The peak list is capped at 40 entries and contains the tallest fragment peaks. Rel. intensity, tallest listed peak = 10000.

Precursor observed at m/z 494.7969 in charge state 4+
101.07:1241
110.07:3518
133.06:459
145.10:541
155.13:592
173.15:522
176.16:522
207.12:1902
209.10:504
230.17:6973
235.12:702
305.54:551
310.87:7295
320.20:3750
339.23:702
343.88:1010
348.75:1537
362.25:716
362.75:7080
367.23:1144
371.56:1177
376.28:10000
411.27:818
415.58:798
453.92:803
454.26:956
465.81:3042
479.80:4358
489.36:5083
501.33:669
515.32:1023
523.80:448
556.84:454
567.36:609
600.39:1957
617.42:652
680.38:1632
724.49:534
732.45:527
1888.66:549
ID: (+229.16)-HK(+229.16)PHATNDQLK(+229.16), 99%
Modified residues: a TMT 6/10/11-plex tag on the N-terminus, a TMT 6/10/11-plex tag on K2 and a TMT 6/10/11-plex tag on K11
Elemental formula: C79[13C]12H149N22[15N]3O23
Bond coverage: 9 of 10
Precursor neutral mass: 1975.158 Da
Peaks accounted for: imm. Q 101.07 | imm. H 110.07 | int PH-28 207.12 | int HA 209.10 | cleaved tag 230.17 | int PH 235.12 | b4^3+ 320.20 | a1 339.23 | b5^3+ 343.88 | b2^2+ 362.75 | b1 367.23 | y1 376.28 | b3^2+ 411.27 | b7^3+ 415.58 | b8^3+ 453.92 | b8^3+ M+1 454.26 | b4^2+ 479.80 | y2 489.36 | b5^2+ 515.32 | b6-18^2+ 556.84 | y3-17 600.39 | y3 617.42 | b8^2+ 680.38 | b2 724.49 | y4 732.45

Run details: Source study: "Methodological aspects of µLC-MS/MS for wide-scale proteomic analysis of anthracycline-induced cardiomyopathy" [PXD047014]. The sample derives from Oryctolagus cuniculus. Experimental condition: strain: New Zealand White; material: left ventricular myocardium; tmt channels: daunorubicin-treated and saline control, 3 animals each. The proteins were cleaved with trypsin. The mass spectrometer used was Q Exactive, with HCD as the fragmentation method.